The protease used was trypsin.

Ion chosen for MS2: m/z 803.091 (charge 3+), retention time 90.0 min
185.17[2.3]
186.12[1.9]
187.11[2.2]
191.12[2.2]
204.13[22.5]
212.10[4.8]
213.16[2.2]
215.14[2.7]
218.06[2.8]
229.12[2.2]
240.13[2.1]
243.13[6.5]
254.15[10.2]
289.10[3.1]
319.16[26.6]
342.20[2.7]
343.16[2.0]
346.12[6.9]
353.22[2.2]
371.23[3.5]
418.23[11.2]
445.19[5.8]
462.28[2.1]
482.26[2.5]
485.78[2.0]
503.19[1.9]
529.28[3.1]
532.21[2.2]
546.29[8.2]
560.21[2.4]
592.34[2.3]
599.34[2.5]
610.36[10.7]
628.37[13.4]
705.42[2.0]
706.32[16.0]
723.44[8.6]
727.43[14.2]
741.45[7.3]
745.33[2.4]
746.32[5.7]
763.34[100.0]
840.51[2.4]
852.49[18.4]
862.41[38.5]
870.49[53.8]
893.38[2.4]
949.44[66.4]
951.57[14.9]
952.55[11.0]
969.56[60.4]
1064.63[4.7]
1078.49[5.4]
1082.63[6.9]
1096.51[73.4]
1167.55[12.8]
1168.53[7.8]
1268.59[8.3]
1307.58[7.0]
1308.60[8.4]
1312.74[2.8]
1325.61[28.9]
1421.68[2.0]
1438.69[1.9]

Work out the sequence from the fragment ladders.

The neutral mass of the precursor (m/z 803.091, 3+) is 2406.251 Da.

y ions: C-terminus first, starting mass water plus a proton (19.018):
y2 204.13: +185.11 = tentatively G + K, order unknown
y3 319.16: +115.03 = D
y4 418.23: +99.07 = V
y5 546.29: +128.06 = Q
y6 706.32: +160.03 = C(+57.02)
y7 763.34: +57.02 = G
y8 862.41: +99.07 = V
y9 949.44: +87.03 = S
y10 1096.51: +147.07 = F
y11 1167.55: +71.04 = A
y12 1268.59: +101.04 = T
y13 1325.61: +57.02 = G
y14 1438.69: +113.08 = L/I
Gap from the last y ion to MH+: 968.57 = a gap (residues unknown)

b series, read from the N-terminus, beginning at a proton (1.007):
b2 243.13: +242.12 = tentatively E + L/I, or K + N, order unknown
b3 371.23: +128.10 = K
b? 628.37: +257.14 = tentatively E + K, or R + T, order unknown
b? 741.45: +113.08 = L/I
b? 870.49: +129.04 = E
b? 969.56: +99.07 = V

Result: [242.12 Da]K[257.14 Da]LEVLGTAFSVGC(cam)QVD[185.11 Da], incomplete where a mass is shown. L = Leu or Ile.

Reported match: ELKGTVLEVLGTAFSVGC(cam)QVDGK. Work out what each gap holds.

EL accounts for the 242.12 gap (calc. 242.127).
GTV accounts for the 257.14 gap (calc. 257.138).
GK accounts for the 185.11 gap (calc. 185.116).
The peptide's calculated mass is 2406.246 Da.

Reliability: almost certain, 99%
Annotation: internal VL-CO (185.17); y2-H2O (186.12); y2-NH3 (187.11); y2 (204.13); internal VL (213.16); a2 (215.14); internal GC(cam) (218.06); internal EV (229.12); b2 (243.13); internal C(cam)Q (289.10); y3 (319.16); internal VLE (342.20); internal QVD (343.16); internal GC(cam)Q (346.12); b3-H2O (353.22); b3 (371.23); y4 (418.23); internal VGC(cam)Q (445.19); internal C(cam)QVD (503.19); y5 (546.29); b6-H2O (610.36); b6 (628.37); y6 (706.32); b7-H2O (723.44); b7 (741.45); y7-H2O (745.33); y7-NH3 (746.32); y7 (763.34); b8-H2O (852.49); y8 (862.41); b8 (870.49); y9 (949.44); b9 (969.56); b10-H2O (1064.63); y10-H2O (1078.49); y10 (1096.51); y11 (1167.55); y12 (1268.59); y13-NH3 (1308.60); y13 (1325.61); y14-NH3 (1421.68); y14 (1438.69)